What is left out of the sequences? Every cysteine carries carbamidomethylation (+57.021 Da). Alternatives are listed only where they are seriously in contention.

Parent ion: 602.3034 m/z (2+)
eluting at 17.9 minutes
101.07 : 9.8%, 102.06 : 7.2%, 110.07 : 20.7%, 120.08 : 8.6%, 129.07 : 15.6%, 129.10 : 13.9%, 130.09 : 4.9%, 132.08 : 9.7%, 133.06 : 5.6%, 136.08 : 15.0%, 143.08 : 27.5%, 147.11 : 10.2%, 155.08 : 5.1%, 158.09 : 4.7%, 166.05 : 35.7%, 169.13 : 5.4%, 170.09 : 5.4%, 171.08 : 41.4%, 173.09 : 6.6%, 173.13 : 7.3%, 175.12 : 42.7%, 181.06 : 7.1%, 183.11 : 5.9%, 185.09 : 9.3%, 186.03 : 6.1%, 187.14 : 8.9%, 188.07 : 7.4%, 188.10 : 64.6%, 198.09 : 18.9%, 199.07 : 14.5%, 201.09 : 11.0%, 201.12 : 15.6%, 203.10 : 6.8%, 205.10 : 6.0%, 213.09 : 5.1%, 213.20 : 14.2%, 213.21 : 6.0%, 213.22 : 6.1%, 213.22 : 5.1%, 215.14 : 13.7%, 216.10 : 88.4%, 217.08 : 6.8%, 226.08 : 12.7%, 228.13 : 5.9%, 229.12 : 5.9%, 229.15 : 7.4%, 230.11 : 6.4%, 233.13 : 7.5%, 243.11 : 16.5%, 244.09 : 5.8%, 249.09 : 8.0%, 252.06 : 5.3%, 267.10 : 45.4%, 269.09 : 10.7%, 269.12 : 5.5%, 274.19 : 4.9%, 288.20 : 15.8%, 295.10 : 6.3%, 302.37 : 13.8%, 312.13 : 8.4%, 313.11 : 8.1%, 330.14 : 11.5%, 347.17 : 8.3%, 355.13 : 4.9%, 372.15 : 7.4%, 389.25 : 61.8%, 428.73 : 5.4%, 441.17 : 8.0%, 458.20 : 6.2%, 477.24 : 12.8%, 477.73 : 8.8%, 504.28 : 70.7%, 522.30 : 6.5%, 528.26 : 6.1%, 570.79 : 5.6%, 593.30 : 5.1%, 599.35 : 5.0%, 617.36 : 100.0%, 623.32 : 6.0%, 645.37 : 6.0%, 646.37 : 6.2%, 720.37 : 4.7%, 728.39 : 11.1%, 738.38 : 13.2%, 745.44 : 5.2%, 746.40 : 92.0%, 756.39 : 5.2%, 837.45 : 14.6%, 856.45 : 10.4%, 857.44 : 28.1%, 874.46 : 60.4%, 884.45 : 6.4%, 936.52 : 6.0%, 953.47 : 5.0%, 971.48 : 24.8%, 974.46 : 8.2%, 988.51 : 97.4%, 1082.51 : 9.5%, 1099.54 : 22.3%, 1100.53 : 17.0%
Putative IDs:
- NTNQELDTLR 99%
Mods: none; Molecular formula: C48H82N16O20; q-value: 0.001; Measured neutral mass: 1202.592 Da; Order not fixed by the main ion series: N1-T2
Fragment matches:
ion	m/z
imm. Q	101.07
imm. E	102.06
y1-NH3	158.09
y1	175.12
int(TL-CO)	187.14
a2	188.10
b2-H2O	198.09
b2-NH3	199.07
int(LD-CO)	201.12
int(TL)	215.14
b2	216.10
int(DT)	217.08
int(LD)	229.12
int(NQ)	243.11
y2	288.20
b3-H2O	312.13
b3-NH3	313.11
b3	330.14
int(NQE)	372.15
y3	389.25
y7-H2O++	428.73
b4-NH3	441.17
b4	458.20
y4	504.28
precursor-H2O++	593.30
y5-H2O	599.35
y5	617.36
y6-H2O	728.39
y6	746.40
y7-H2O	856.45
y7-NH3	857.44
y7	874.46
y8-NH3	971.48
y8	988.51

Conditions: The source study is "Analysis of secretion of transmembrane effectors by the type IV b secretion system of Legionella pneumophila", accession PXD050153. The sample material stems from Legionella pneumophila. Proteolysis was carried out with trypsin. Precursors were fragmented using HCD; instrument: Q Exactive.